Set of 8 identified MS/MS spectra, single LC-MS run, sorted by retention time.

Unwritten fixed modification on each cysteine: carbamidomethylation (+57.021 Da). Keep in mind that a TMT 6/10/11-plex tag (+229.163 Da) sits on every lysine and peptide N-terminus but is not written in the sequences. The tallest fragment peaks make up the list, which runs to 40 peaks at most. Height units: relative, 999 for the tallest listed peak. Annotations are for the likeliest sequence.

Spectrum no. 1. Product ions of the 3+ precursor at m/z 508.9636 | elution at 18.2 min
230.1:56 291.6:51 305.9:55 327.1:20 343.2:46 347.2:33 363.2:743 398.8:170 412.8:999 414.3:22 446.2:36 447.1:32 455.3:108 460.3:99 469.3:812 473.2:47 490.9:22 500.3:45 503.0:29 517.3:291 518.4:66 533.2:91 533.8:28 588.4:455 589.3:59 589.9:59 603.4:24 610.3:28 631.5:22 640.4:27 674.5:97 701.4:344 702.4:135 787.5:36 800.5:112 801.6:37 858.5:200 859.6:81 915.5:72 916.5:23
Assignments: 347.2 [y3], 460.3 [y4], 517.3 [y5], 588.4 [y6], 701.4 [y7], 800.5 [y8], 915.5 [y9], 473.2 [b3], 610.3 [b4], 363.2 [b5++], 412.8 [b6++], 469.3 [b7++], 533.2 [b9++], 589.9 [b10++], 640.4 [b11++], 500.3 [y5-NH3], 455.3 [b3-H2O], 518.4 [y5 iso1], 589.3 [y6 iso1], 702.4 [y7 iso1], 801.6 [y8 iso1], 916.5 [y9 iso1]
Likeliest peptide: AATHDVLAGLTAR
Chance of being right: 99%
Chemical formula: C63[13C]4H114N19[15N]O20
Theoretical neutral mass: 1523.8623 Da
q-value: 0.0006
From protein: RNA polymerase sigma factor RpoD (rpoD, P00579)
Stretches of unproven order: A1-T3, A12-R13

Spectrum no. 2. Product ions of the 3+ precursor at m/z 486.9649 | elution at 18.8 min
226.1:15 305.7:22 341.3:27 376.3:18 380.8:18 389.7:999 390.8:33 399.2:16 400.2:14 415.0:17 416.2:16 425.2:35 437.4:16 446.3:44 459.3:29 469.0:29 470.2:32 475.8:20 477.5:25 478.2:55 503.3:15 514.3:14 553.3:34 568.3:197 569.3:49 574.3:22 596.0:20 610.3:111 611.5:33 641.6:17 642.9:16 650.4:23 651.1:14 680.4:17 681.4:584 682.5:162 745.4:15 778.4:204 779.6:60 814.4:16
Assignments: 553.3 [y5], 610.3 [y6], 305.7 [y6++], 778.4 [y8], 446.3 [y9++], 568.3 [b4], 478.2 [y4-H2O], 389.7 [y8++ or b6++], 681.4 [y7 or b5], 569.3 [b4 iso1], 779.6 [y8 iso1]
Likeliest peptide: GIPALPAGGAHIR
Chance of being right: 99%
Chemical formula: C63[13C]4H112N19[15N]O16
Theoretical neutral mass: 1457.8670 Da
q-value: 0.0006
From protein: Chaperone protein HscA (hscA, P0A6Z2)
Stretches of unproven order: G1-A4, P6-A7, G9-R13

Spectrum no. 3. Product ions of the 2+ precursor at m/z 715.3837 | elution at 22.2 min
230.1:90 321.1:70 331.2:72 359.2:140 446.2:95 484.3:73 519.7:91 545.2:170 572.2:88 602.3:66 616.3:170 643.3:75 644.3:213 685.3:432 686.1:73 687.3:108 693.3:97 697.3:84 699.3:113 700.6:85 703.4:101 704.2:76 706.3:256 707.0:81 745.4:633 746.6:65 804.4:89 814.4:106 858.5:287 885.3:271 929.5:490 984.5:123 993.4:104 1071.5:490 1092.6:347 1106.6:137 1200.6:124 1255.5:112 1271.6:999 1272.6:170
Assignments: 572.2 [y4], 685.3 [y5], 814.4 [y6], 885.3 [y7], 984.5 [y8], 1071.5 [y9], 359.2 [b1], 446.2 [b2], 545.2 [b3], 616.3 [b4], 745.4 [b5], 858.5 [b6], 929.5 [b7], 1092.6 [b8], 1255.5 [b9], 321.1 [y2-NH3], 331.2 [a1], 706.3 [precursor-H2O++], 686.1 [y5 iso1]
Likeliest peptide: ESVAELAYYR
Chance of being right: 99%
Chemical formula: C62[13C]4H101N14[15N]O20
Theoretical neutral mass: 1428.7452 Da
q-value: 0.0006
From protein: Oligoribonuclease (orn, Q8XDP0)
Stretches of unproven order: none

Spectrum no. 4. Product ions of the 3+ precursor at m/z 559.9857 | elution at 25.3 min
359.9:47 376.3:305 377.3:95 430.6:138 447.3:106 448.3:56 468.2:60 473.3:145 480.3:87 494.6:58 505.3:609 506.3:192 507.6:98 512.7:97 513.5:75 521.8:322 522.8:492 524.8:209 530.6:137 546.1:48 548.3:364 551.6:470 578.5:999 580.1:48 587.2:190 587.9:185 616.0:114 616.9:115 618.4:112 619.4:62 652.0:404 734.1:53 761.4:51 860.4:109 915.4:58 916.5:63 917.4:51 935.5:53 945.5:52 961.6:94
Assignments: 376.3 [y1], 505.3 [y2], 618.4 [y3], 524.8 [y7++], 480.3 [b7++], 587.2 [b9++], 652.0 [b10++], 521.8 [b8-H2O++], 578.5 [b9-H2O++], 377.3 [y1 iso1], 506.3 [y2 iso1]
Likeliest peptide: DIDGEVTTLEK
Chance of being right: 98%
Chemical formula: C67[13C]8H126N14[15N]2O26
Theoretical neutral mass: 1676.9238 Da
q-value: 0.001
From protein: Thioredoxin/glutathione peroxidase BtuE (btuE, P06610)
Stretches of unproven order: D1-G4, E5-T7

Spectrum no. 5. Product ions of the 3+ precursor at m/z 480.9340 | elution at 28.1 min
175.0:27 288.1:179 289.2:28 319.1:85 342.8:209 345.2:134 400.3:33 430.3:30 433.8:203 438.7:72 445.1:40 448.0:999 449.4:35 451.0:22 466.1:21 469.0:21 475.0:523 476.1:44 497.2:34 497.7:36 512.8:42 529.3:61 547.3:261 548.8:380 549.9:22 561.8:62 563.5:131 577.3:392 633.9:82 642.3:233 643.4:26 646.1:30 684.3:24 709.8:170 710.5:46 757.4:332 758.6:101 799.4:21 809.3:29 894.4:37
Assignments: 175.0 [y1], 319.1 [y3], 547.3 [y5], 684.3 [y6], 342.8 [y6++], 799.4 [y7], 400.3 [y7++], 529.3 [b2], 642.3 [b3], 757.4 [b4], 894.4 [b5], 497.2 [b6++], 561.8 [b7++], 633.9 [b9++], 438.7 [b5-H2O++], 448.0 [y4 or b5++], 475.0 [precursor-H2O+++], 643.4 [b3 iso1], 758.6 [b4 iso1]
Likeliest peptide: WILDHVEGSR
Chance of being right: 99%
Chemical formula: C62[13C]4H102N17[15N]O18
Theoretical neutral mass: 1439.7724 Da
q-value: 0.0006
From protein: Glycerol kinase (glpK, P0A6F4)
Stretches of unproven order: W1-I2, G8-S9

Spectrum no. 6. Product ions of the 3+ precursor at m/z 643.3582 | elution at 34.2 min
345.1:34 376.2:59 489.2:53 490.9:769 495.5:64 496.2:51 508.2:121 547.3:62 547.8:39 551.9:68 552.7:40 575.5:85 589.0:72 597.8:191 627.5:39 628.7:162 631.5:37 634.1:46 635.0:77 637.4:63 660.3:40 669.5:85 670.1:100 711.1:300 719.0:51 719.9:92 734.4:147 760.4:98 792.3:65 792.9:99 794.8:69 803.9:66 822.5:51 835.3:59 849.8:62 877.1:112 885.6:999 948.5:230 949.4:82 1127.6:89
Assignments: 734.4 [y6], 835.3 [y7], 948.5 [y8], 792.9 [y11++], 345.1 [b1], 490.9 [b4++], 547.3 [b5++], 597.8 [b6++], 760.4 [b9++], 803.9 [b10++], 508.2 [y4 or b2], 711.1 [y10++ or b8++], 949.4 [y8 iso1]
Likeliest peptide: DYKDLTPEVSFR
Chance of being right: 99%
Chemical formula: C82[13C]8H140N18[15N]2O26
Theoretical neutral mass: 1927.0457 Da
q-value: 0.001
From protein: Anaerobic dimethyl sulfoxide reductase chain B (dmsB, P18776)
Stretches of unproven order: Y2-D4, P7-V9, F11-R12

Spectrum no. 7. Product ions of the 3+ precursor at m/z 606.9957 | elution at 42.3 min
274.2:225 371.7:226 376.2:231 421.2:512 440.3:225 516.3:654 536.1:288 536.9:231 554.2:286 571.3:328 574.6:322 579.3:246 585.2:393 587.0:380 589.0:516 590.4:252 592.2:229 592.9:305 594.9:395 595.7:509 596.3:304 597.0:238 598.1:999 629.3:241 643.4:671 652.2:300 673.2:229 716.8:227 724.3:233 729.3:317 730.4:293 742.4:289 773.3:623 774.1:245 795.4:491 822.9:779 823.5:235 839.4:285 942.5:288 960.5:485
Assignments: 274.2 [y2], 516.3 [y4], 629.3 [y5], 960.5 [y8], 673.2 [b4], 595.7 [b9++], 652.2 [b10++], 716.8 [b11++], 773.3 [b12++], 822.9 [b13++], 942.5 [y8-H2O], 440.3 [b2-H2O], 742.4 [b5-H2O], 536.1 [b8-H2O++], 587.0 [b9-H2O++], 643.4 [b10-H2O++]
Likeliest peptide: EVSQSVDDTIELVR
Chance of being right: 90%
Chemical formula: C74[13C]4H132N19[15N]O29
Theoretical neutral mass: 1817.9574 Da
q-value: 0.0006
From protein: Transcriptional repressor FrmR (frmR, Q8X5J3)
Stretches of unproven order: E1-Q4, S5-V6, D7-T9

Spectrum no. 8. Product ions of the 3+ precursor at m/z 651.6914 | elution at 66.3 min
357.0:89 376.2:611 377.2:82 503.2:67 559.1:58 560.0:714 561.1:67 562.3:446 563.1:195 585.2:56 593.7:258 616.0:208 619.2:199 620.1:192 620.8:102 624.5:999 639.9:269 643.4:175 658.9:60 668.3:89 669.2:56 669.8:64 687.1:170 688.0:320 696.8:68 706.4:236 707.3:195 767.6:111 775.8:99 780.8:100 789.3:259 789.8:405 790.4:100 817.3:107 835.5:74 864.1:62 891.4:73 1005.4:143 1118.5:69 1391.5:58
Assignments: 376.2 [y1], 562.3 [y2], 619.2 [y3], 706.4 [y4], 835.5 [y5], 891.4 [b5], 1005.4 [b6], 1118.5 [b7], 560.0 [b7++], 624.5 [b8++], 668.3 [b9++], 1391.5 [b10], 696.8 [b10++], 789.8 [b11++], 817.3 [y5-H2O], 658.9 [b9-H2O++], 687.1 [b10-H2O++], 377.2 [y1 iso1], 563.1 [y2 iso1]
Likeliest peptide: YQQLENLESGWK
Chance of being right: 99%
Chemical formula: C83[13C]8H139N19[15N]2O26
Theoretical neutral mass: 1952.0409 Da
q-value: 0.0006
From protein: Macrodomain Ter protein (matP, P0A8N1)
Stretches of unproven order: Y1-E5

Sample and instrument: Sample from Escherichia coli. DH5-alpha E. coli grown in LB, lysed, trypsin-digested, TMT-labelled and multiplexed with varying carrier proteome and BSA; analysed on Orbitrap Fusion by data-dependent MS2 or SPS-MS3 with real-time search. Conditions of this sample: strain: DH5-alpha; material: cell lysate digest; medium: LB broth. For digestion, trypsin was used. Mass spectrometer: Orbitrap Fusion. Fragmentation method: CID. Low-resolution MS/MS; allow 0.5 m/z on fragment masses.